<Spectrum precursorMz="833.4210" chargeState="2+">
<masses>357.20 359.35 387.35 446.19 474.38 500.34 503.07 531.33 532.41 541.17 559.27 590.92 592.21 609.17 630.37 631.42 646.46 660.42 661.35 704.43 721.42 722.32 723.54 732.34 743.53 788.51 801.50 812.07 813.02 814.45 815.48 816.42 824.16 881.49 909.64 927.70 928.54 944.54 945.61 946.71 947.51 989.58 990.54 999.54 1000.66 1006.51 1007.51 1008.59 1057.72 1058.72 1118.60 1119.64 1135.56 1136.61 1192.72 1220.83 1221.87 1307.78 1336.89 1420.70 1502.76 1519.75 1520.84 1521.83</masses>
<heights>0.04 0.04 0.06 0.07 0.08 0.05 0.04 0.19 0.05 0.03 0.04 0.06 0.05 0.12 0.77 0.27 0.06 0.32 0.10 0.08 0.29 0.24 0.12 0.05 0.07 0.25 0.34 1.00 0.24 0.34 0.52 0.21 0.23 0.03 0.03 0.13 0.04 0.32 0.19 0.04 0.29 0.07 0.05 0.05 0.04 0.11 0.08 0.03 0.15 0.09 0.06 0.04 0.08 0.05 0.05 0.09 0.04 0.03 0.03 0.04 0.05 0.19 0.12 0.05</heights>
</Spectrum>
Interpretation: SDQDYILK[Carbamyl]EGDLVK 0.85
Molecular formula: C72H116N18O27 | Precursor error: +1.0 ppm | Matched intensity: 39% | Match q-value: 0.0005 | Measured neutral mass: 1664.827 Da
Assigned peaks:
359.35	y3
446.19	b4
474.38	y4
531.33	y5
532.41	y5 isotope
592.21	b5-NH3
609.17	b5
660.42	y6
661.35	y6 isotope
704.43	b6-H2O
722.32	b6
732.34	y12^2+
814.45	y7-NH3
944.54	y8
945.61	y8 isotope
989.58	b8-NH3
990.54	b8-NH3 isotope
1006.51	b8
1007.51	b8 isotope
1057.72	y9
1058.72	y9 isotope
1118.60	b9-NH3
1119.64	b9-NH3 isotope
1135.56	b9
1136.61	b9 isotope
1220.83	y10
1221.87	y10 isotope
1420.70	b12
1502.76	b13-NH3
1519.75	b13
1520.84	b13 isotope

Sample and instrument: Organisms in this study: Homo sapiens and Mus musculus. The sample: method: CID, ion trap MS/MS peak list (MaxQuant). Proteins were proteolysed with trypsin. Low-resolution MS/MS; allow 0.5 m/z on fragment masses.